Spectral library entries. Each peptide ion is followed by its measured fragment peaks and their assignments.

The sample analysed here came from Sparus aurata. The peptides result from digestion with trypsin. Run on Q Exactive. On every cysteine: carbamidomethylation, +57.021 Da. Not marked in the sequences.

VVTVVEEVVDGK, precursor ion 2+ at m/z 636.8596
101.071, 34.0
102.055, 16.3 imm E
110.071, 13.8
120.080, 14.6
129.102, 41.7 y1-H2O
130.086, 23.0 y1-NH3
136.075, 20.6
147.112, 42.3 y1
169.133, 14.2
171.148, 100.0 a2
173.128, 39.6 internal-VT-CO
185.091, 15.4
197.127, 25.3
199.143, 56.9 b2
201.122, 39.2 internal-VT
204.133, 20.4 y2
213.086, 27.7
216.097, 13.8
278.152, 40.1
282.180, 34.1 b3-H2O
300.190, 31.9 b3
319.159, 23.6 y3
341.144, 33.2
353.180, 18.4
358.158, 15.6 internal-VEE
381.248, 15.3 b4-H2O
418.227, 20.7 y4
454.228, 16.2
517.296, 15.4 y5
577.280, 14.7
586.800, 22.0
620.304, 19.8
646.338, 14.8 y6
719.371, 26.5
775.379, 33.5 y7
791.410, 12.7
832.456, 15.1
874.446, 49.2 y8
973.514, 14.1 y9
1074.562, 39.2 y10
Est. probability: 90%

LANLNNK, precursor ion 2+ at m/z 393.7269
56.050, 7.1
70.065, 13.9
72.081, 12.2
74.060, 2.4
84.045, 3.6
84.081, 12.0 imm K-NH3
86.096, 100.0 imm L/I
87.055, 4.1 imm N
88.039, 2.5
110.071, 3.1
120.080, 19.7
129.102, 8.2 y1-H2O
130.086, 2.5 y1-NH3
138.054, 5.0
143.117, 2.5
147.112, 5.7 y1
150.026, 3.1
157.133, 28.0 a2
171.112, 2.3
175.118, 5.2
185.127, 13.1 b2
186.086, 2.6 internal-AN
192.067, 2.7
200.138, 2.8 internal-NL-CO
228.133, 4.0 internal-NL
237.089, 3.3
261.154, 6.9 y2
272.170, 6.3
282.893, 2.3
294.662, 4.0
299.170, 2.3 b3
341.143, 2.5
351.850, 3.1
358.170, 3.5 y3-NH3
375.197, 7.7 y3
450.235, 4.0
488.280, 4.8 y4
491.753, 2.3
602.321, 12.4 y5
673.359, 12.6 y6
Est. probability: 99%

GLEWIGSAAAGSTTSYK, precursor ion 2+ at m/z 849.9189
120.080, 37.1
129.101, 39.7 y1-H2O
130.085, 13.1 y1-NH3
136.075, 21.3 imm Y
143.117, 27.8 a2
147.075, 11.2
147.112, 26.0 y1
159.091, 41.8 imm W
171.112, 42.3 b2
175.118, 16.5
185.164, 9.7
199.106, 10.4
201.122, 13.2
213.158, 15.6
215.138, 11.1
227.101, 10.2
244.164, 9.3
272.173, 14.6
300.153, 42.4 b3
316.128, 14.6 internal-EW
397.206, 9.8 y3
458.237, 16.2 a4
486.232, 26.9 b4
550.270, 12.4
599.304, 9.5 y5
686.332, 10.6 y6
720.373, 23.3
743.353, 20.3 y7
814.392, 22.4 y8
819.442, 15.1
876.406, 10.4
885.424, 24.8 y9
956.459, 14.9 y10
985.507, 9.1
1043.495, 12.6 y11
1050.509, 9.5
1082.506, 9.7
1100.513, 100.0 y12
1213.597, 34.0 y13
1346.594, 9.4
Est. probability: 99%